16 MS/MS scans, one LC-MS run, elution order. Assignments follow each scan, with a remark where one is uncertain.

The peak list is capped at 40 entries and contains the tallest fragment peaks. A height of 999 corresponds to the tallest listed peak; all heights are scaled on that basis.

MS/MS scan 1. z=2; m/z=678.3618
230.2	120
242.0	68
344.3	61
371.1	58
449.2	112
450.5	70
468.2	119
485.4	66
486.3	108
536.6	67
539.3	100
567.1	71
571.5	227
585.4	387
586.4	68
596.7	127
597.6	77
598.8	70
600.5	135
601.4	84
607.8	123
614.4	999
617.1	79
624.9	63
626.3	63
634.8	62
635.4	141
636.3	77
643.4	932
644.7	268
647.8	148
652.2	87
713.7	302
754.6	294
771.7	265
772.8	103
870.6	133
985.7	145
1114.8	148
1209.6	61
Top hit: AAVEDVQPEK[Carbamyl]VK, probability 0.90
PTMs: carbamylation on K10
Elemental formula: C58H98N16O21
Neutral mass: 1354.709 Da
Order not fixed by the main ion series: P8-V11
Fragment annotation: y5 at 643.4, y6 at 771.7, y7 at 870.6, y8 at 985.7, y9 at 1114.8, y10++ at 607.8, b3 at 242.0, b4 at 371.1, b5 at 486.3, b6 at 585.4, b7 at 713.7, b11 at 1209.6, y6-NH3 at 754.6, b5-H2O at 468.2, b6 M+1 at 586.4, y6 M+1 at 772.8

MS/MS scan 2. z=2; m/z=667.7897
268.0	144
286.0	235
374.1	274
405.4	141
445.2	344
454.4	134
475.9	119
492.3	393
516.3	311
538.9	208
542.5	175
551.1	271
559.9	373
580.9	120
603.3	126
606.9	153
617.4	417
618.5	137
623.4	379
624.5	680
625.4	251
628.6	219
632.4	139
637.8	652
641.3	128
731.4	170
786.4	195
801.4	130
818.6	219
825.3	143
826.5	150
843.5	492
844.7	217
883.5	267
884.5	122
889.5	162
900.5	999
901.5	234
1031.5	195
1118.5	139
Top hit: DTSMGGYMSSK[Carbamyl]K, probability 0.70; alternatively DTSMGGYMSSKK[Carbamyl], probability 0.20
Positional isomers that this scan does not fully resolve.
Neutral mass: 1333.565 Da
Fragment annotation (top candidate): y3 at 405.4, y5 at 623.4, y6 at 786.4, y7 at 843.5, y8 at 900.5, y9 at 1031.5, y9++ at 516.3, y10 at 1118.5, y10++ at 559.9, y7-NH3 at 826.5, y8-NH3 at 883.5, b3-H2O at 286.0, b8-H2O at 825.3, y4 or b5 at 492.3, y7 M+1 at 844.7, y8-NH3 M+1 at 884.5, y8 M+1 at 901.5

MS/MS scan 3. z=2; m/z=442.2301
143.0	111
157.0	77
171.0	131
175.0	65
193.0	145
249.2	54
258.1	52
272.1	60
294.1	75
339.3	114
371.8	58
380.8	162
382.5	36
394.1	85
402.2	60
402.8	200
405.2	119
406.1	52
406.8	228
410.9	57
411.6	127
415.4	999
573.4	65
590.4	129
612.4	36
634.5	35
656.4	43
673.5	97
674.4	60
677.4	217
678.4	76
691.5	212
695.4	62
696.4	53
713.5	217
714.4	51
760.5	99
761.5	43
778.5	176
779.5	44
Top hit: AVTK[Carbamyl]FTSS, probability 0.80
Neutral mass: 882.446 Da
Fragment annotation: y2 at 193.0, y3 at 294.1, y5 at 612.4, y6 at 713.5, y7++ at 406.8, b2 at 171.0, b3 at 272.1, b5 at 590.4, b6 at 691.5, b7 at 778.5, y2-H2O at 175.0, y6-H2O at 695.4, b5-NH3 at 573.4, b6-H2O at 673.5, b7-H2O at 760.5, a2 at 143.0, a4 at 415.4, y6 M+1 at 714.4, b7 M+1 at 779.5

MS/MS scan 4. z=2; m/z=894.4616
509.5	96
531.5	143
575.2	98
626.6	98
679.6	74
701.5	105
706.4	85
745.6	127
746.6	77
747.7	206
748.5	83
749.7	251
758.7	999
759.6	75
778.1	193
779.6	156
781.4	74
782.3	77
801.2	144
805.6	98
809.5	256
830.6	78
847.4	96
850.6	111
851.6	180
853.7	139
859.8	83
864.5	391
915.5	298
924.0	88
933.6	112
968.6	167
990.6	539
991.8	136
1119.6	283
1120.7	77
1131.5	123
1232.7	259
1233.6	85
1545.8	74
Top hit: [Carbamyl]-AKEALLEGGESEATLAR, probability 0.20; alternatively AK[Carbamyl]EALLEGGESEATLAR, probability 0.15
Positional isomers that this scan does not fully resolve.
Neutral mass: 1786.909 Da
Fragment annotation (top candidate): y5 at 531.5, y7 at 747.7, y9 at 933.6, y10 at 990.6, y11 at 1119.6, y12 at 1232.7, y15 at 1545.8, y9-H2O at 915.5, b7-NH3 at 781.4, y7 M+1 at 748.5, y10 M+1 at 991.8, y11 M+1 at 1120.7, y12 M+1 at 1233.6

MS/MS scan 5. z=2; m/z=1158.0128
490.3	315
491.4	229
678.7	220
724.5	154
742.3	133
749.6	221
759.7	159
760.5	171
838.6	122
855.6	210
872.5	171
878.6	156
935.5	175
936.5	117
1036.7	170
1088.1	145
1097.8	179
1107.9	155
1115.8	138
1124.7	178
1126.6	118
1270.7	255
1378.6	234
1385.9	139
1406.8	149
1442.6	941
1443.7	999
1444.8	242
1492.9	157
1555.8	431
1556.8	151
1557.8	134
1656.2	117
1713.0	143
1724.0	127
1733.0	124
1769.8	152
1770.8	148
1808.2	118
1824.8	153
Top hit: NMDNAGGVIGDM[Oxidation]STGEASTPFAR as its M+1 isotope, probability 0.99
PTMs: oxidation on M12
Elemental formula: C93H148N28O37S2
Protein match: Subtilisin-like protease (CFC21_089563, A0A9R1IM16)
Location: 593-615
Neutral mass: 2314.011 Da (M+1 peak)
Order not fixed by the main ion series: N1-V8, M12-S13, P20-R23
Fragment annotation: y4 at 490.3, y6 at 678.7, y7 at 749.6, y8 at 878.6, y9 at 935.5, y10 at 1036.7, y12 at 1270.7, y13 at 1385.9, y14 at 1442.6, y15 at 1555.8, b9 at 872.5, b18 at 1724.0, b19 at 1824.8, b8-NH3 at 742.3, b9-NH3 at 855.6, y9 M+1 at 936.5, y14 M+1 at 1443.7, y15 M+1 at 1556.8

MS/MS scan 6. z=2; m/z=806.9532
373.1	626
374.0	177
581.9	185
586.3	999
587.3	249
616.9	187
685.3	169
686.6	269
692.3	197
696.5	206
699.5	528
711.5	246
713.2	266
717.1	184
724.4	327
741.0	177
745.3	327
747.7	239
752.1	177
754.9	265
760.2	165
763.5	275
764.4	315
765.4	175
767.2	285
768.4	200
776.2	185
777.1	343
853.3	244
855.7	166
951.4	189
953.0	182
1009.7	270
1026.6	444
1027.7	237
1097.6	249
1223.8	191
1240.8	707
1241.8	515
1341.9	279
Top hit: TVSLDAGK[Carbamyl]VINVTPR, probability 0.40
Neutral mass: 1611.892 Da
Fragment annotation: y3 at 373.1, y5 at 586.3, y6 at 699.5, y9 at 1026.6, y10 at 1097.6, b12 at 1240.8, b13 at 1341.9, b12-NH3 at 1223.8, b10-H2O or y9-NH3 at 1009.7, y3 M+1 at 374.0, b12 M+1 at 1241.8

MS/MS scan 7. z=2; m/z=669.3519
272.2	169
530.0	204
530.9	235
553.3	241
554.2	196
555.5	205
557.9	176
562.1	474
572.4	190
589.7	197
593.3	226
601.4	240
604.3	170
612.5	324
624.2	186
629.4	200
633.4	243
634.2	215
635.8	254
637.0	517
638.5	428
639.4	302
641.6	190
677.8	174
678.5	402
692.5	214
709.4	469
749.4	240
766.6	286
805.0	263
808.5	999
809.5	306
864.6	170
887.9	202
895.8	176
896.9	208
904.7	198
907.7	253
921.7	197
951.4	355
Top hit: TADEIVDYIK[Carbamyl]K, probability 0.25; alternatively TADEIVDYIKK[Carbamyl], probability 0.15
Positional isomers that this scan does not fully resolve.
Neutral mass: 1336.689 Da
Fragment annotation (top candidate): y5 at 709.4, y6 at 808.5, y7 at 921.7, b6 at 629.4, y6 M+1 at 809.5

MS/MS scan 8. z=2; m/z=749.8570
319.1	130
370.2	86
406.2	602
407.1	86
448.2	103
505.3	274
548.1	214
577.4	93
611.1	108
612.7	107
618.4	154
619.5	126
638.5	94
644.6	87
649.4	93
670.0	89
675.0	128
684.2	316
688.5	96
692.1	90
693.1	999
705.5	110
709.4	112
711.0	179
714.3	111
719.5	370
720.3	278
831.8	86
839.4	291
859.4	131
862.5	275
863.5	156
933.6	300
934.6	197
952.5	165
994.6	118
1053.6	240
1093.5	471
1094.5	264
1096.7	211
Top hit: [Carbamyl]-ASGGSYADELVSTAK, probability 0.75
Neutral mass: 1497.699 Da
Fragment annotation: y3 at 319.1, y4 at 406.2, y5 at 505.3, y6 at 618.4, y8 at 862.5, y9 at 933.6, y10 at 1096.7, y13++ at 649.4, y14++ at 693.1, b10 at 994.6, b11 at 1093.5, b6-H2O at 548.1, y4 M+1 at 407.1, y8 M+1 at 863.5, y9 M+1 at 934.6, b11 M+1 at 1094.5

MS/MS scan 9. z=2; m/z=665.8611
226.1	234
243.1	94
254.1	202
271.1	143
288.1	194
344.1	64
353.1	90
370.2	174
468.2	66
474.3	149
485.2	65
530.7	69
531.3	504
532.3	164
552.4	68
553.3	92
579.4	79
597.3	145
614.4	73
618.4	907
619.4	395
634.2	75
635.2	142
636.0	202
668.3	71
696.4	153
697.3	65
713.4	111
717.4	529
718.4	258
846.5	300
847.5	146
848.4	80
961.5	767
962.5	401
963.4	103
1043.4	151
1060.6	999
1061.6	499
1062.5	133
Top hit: K[Carbamyl]VVDEVSGWLR, probability 0.85
PTMs: carbamylation on K1
Elemental formula: C59H95N17O18
Neutral mass: 1329.708 Da
Order not fixed by the main ion series: K1-V2, L10-R11
Fragment annotation: y2 at 288.1, y3 at 474.3, y4 at 531.3, y5 at 618.4, y6 at 717.4, y7 at 846.5, y8 at 961.5, y9 at 1060.6, y9++ at 530.7, b2 at 271.1, b3 at 370.2, b4 at 485.2, b5 at 614.4, b6 at 713.4, b2-NH3 at 254.1, b3-NH3 at 353.1, b4-NH3 at 468.2, b5-NH3 at 597.3, b6-NH3 at 696.4, a2 at 243.1, y4 M+1 at 532.3, y5 M+1 at 619.4, b6-NH3 M+1 at 697.3, y6 M+1 at 718.4, y7 M+1 at 847.5, y8 M+1 at 962.5, y9 M+1 at 1061.6

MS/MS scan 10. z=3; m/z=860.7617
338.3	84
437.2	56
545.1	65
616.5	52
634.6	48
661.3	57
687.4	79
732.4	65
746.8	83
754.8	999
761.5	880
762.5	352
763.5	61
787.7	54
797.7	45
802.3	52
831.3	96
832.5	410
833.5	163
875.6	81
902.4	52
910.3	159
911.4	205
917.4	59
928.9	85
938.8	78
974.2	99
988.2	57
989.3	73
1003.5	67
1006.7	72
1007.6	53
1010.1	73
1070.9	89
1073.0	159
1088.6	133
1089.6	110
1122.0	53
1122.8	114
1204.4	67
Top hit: AATDGFAAGNIVSESGEK[Carbamyl]APNLVYR, probability 0.40
Neutral mass: 2579.263 Da
Fragment annotation: y2 at 338.3, y3 at 437.2, y6 at 761.5, y7 at 832.5, y8 at 1003.5, y13++ at 746.8, y17++ at 938.8, y18++ at 974.2, b12 at 1088.6, b22++ at 1073.0, b23++ at 1122.0, y16++ or b19++ at 910.3, y7 M+1 at 833.5, b12 M+1 at 1089.6

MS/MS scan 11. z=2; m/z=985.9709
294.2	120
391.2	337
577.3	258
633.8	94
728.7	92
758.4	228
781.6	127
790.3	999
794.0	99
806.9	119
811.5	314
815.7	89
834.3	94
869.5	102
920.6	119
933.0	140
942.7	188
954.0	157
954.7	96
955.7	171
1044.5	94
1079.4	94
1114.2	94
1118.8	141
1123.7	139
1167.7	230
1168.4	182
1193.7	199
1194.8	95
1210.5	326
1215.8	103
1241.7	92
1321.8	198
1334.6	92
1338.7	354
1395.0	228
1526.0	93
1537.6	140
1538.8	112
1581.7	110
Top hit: FSDPSVQSDM[Oxidation]K[Carbamyl]LWPFK, probability 0.40
Neutral mass: 1969.927 Da
Fragment annotation: y2 at 294.2, y3 at 391.2, y4 at 577.3, y8 at 1123.7, y9 at 1210.5, y10 at 1338.7, y13++ at 811.5

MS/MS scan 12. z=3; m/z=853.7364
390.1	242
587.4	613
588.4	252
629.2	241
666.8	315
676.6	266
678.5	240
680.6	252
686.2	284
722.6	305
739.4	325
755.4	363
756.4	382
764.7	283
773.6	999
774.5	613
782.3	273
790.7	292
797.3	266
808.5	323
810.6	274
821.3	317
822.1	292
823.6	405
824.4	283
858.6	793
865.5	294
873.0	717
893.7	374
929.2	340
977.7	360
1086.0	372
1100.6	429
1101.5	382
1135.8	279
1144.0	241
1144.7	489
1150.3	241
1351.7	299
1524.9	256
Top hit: LFEPIYDETDGADGYVSVEVSPR as its M+1 isotope, probability 0.60
Neutral mass: 2558.187 Da (M+1 peak)
Fragment annotation: y5 at 587.4, y6 at 686.2, y7 at 773.6, b3 at 390.1, b12 at 1351.7, b12++ at 676.6, b16++ at 893.7, b20++ at 1100.6, b21++ at 1144.0, b18-H2O++ at 977.7, y5 M+1 at 588.4, y7 M+1 at 774.5

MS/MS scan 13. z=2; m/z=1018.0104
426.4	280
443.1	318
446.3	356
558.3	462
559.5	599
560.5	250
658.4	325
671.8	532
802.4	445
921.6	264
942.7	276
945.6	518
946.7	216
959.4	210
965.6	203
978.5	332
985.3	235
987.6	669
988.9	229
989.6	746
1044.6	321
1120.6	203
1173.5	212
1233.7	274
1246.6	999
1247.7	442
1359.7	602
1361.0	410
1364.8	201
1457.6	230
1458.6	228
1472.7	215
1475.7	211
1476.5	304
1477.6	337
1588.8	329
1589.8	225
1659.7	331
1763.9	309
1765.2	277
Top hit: DLGGTSTTQEVTDAVIAKLD as its M+1 isotope, probability 0.55; alternatively DLGGTSTTQ[Deamidated]EVTDAVIAKLD, probability 0.25
Either deamidation, or the instrument picked a heavier isotope.
Neutral mass: 2034.006 Da (M+1 peak)
Fragment annotation (top candidate): y4 at 446.3, y5 at 559.5, y6 at 658.4, y9 at 945.6, y10 at 1044.6, b15 at 1475.7, b16 at 1588.8, b17 at 1659.7, b15-H2O at 1457.6, b12-NH3 or y11 at 1173.5, y5 M+1 at 560.5, y9 M+1 at 946.7, b15-H2O M+1 at 1458.6, b16 M+1 at 1589.8

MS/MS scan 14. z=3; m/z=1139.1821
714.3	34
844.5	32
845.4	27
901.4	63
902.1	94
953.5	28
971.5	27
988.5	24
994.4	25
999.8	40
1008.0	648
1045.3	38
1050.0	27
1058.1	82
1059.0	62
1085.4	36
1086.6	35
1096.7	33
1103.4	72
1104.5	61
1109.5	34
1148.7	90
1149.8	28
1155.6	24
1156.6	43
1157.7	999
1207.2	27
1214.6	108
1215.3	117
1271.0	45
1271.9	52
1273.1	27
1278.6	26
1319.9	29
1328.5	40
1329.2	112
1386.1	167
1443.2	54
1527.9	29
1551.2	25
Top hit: NGDGTSLNDLDPTTPDNFDRN[Deamidated]YFTNLEVNR, probability 0.30; alternatively NGDGTSLN[Deamidated]DLDPTTPDNFDRNYFTNLEVNR, probability 0.25; alternatively NGDGTSLNDLDPTTPDN[Deamidated]FDRNYFTNLEVNR, probability 0.25
Positional isomers that this scan does not fully resolve.
Neutral mass: 3414.524 Da
Fragment annotation (top candidate): y9 at 1155.6, y14++ at 902.1, y16++ at 1008.0, y19++ at 1157.7, y20++ at 1215.3, y21++ at 1271.9, y22++ at 1329.2, y23++ at 1386.1, y19-H2O++ at 1148.7, b11-NH3 at 1085.4

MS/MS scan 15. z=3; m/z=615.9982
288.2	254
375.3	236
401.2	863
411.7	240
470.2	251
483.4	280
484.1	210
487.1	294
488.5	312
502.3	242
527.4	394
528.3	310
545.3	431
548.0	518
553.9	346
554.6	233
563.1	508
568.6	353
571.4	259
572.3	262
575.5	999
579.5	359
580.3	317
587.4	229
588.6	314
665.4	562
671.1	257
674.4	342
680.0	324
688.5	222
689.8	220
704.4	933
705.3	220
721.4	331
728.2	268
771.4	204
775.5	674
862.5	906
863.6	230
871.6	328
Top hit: DATVLK[Carbamyl]EALSAESLDLK, probability 0.80
Neutral mass: 1844.973 Da
Fragment annotation: y3 at 375.3, y5 at 575.5, y6 at 704.4, y7 at 775.5, y8 at 862.5, y11++ at 588.6, b3 at 288.2, b8 at 871.6, b13++ at 680.0, b13-H2O++ at 671.1, y4 or y9++ at 488.5, y6 M+1 at 705.3, y8 M+1 at 863.6

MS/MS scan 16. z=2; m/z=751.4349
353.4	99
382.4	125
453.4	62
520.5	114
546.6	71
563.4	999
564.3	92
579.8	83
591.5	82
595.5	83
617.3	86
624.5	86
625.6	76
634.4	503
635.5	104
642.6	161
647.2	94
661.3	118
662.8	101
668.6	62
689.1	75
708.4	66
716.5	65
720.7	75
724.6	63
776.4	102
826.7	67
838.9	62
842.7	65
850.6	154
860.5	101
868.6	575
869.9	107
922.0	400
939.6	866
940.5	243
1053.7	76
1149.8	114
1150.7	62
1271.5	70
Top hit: LGTQLEILAPIK[Carbamyl]Y, probability 0.40
Neutral mass: 1500.855 Da
Fragment annotation: y2 at 353.4, y4 at 563.4, y5 at 634.4, y7 at 860.5, b8 at 868.6, b9 at 939.6, b11 at 1149.8, b12++ at 661.3, y5-NH3 at 617.3, b4-H2O at 382.4, b6-H2O at 624.5, b8-H2O at 850.6, y4 M+1 at 564.3, y5 M+1 at 635.5, b9 M+1 at 940.5, b11 M+1 at 1150.7

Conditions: The study covers Triticum aestivum and [Pennisetum] glaucum subsp. monodii. SDS/phenol protein extraction, SDS-PAGE pre-fractionation, in-gel trypsin digestion; 1 µg peptides on EASY-Spray C18 50 cm column, 90 min gradient, nESI-MS/MS on LTQ Orbitrap Elite, top-20 CID data-dependent acquisition; NSAF label-free quantification. Sample conditions: extract: total protein, SDS-PAGE pre-fractionated, in-gel tryptic digest. Peptides were generated by digestion with trypsin. The fragmentation method was CID, and the measurements were made on LTQ Orbitrap Elite. Fragment tolerance: 0.5 m/z.